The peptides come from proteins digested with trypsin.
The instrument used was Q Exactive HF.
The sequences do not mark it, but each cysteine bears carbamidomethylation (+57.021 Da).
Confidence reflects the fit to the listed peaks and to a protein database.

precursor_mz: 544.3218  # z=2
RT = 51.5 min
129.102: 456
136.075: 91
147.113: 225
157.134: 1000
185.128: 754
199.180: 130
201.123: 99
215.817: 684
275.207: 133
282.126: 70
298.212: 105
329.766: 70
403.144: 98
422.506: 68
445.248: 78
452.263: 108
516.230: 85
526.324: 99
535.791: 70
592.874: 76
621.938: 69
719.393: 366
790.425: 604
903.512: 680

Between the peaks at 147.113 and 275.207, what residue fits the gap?
The spacing comes out at 128.094. That corresponds to lysine (K), residue mass 128.095.

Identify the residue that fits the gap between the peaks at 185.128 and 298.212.
The spacing comes out at 113.084. That corresponds to leucine or isoleucine (L/I), residue mass 113.084.

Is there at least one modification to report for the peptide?
No, none to report.

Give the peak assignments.
129.102: y1-H2O
147.113: y1
157.134: a2
185.128: b2
275.207: y2
298.212: b3
403.144: internal-ASDE
452.263: y8++
719.393: y6
790.425: y7
903.512: y8

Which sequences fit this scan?
ALLASDEIKK (prob. 99%)